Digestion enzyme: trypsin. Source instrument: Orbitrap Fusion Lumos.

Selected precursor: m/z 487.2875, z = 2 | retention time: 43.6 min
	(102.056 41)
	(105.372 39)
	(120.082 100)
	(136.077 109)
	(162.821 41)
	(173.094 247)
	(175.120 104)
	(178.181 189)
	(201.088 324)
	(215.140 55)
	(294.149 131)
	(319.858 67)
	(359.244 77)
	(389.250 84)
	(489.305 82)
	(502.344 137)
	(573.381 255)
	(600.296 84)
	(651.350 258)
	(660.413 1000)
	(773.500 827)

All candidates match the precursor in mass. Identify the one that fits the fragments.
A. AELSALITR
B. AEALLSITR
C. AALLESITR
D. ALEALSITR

A, i.e. AELSALITR. Matched b and y ions by option: 7 for A, 4 for B, 2 for C and 3 for D.

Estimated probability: 99%
Annotated peaks: [(660.413, "y6+"), (773.500, "y7+"), (201.088, "b2+"), (573.381, "y5+"), (173.094, "a2+"), (502.344, "y4+"), (175.120, "y1+"), (389.250, "y3+"), (102.056, "imm E")]